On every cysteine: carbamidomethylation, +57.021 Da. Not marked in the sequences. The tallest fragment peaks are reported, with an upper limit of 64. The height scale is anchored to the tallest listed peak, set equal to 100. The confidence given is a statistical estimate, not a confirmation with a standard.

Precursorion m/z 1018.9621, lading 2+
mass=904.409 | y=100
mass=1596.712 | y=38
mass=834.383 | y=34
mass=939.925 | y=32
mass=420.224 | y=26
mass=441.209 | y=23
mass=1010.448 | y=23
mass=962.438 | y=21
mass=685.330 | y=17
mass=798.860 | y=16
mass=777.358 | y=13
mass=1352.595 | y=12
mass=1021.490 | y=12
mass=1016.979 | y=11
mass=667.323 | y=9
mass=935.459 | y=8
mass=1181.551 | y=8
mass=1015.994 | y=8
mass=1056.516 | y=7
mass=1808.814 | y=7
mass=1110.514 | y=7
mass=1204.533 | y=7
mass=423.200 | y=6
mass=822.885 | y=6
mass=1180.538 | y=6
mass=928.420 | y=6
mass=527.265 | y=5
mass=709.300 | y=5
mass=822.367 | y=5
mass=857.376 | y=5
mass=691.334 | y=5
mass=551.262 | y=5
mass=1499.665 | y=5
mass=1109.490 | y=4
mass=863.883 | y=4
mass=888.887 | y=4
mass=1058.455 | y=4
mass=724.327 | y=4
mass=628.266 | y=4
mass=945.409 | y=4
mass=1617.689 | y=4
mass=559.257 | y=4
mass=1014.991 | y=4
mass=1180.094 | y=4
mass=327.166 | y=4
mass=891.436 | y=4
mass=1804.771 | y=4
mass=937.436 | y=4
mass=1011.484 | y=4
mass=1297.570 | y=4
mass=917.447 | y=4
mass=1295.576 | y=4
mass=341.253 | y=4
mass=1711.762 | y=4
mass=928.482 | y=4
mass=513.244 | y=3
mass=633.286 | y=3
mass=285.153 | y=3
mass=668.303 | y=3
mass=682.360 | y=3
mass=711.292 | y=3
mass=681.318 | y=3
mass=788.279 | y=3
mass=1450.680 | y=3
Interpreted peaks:
* 420.224 = y3
* 551.262 = y4
* 777.358 = y6
* 834.383 = y7
* 962.438 = y8
* 1180.538 = y10
* 1295.576 = y11
* 1352.595 = y12
* 1499.665 = y13
* 1596.712 = y14
* 798.860 = y14²⁺
* 904.409 = y16²⁺
* 939.925 = y17²⁺
* 327.166 = b4
* 441.209 = b5
* 685.330 = b7
* 857.376 = b9
* 928.420 = b10
* 1617.689 = b16
* 945.409 = y8-NH3
* 423.200 = b5-H2O
* 667.323 = b7-H2O
* 668.303 = b7-NH3
* 1058.455 = b11-NH3
* 1010.448 = precursor-NH3²⁺
* 513.244 = int PNPFG
* 1181.551 = y10 M+1
Rank 1: ASAPNPFGDAFQGPEMWSK
Match confidence: 0.99
PTMs: none
Monoisotopic mass: 2035.9098 Da
Error: -0.1 ppm
Explained intensity: 70%
Bonds covered: 14 of 18
Observed mass: 2035.910 Da
Stretches of unproven order: A1-S2, P14-E15, W17-K19

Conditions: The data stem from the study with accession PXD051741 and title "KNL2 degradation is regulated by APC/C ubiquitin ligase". Organism(s): Arabidopsis thaliana. Experimental condition: extract: IgG bead affinity purification, in-gel tryptic digest. Digestion of the proteins employed trypsin. The instrument in this experiment was maXis.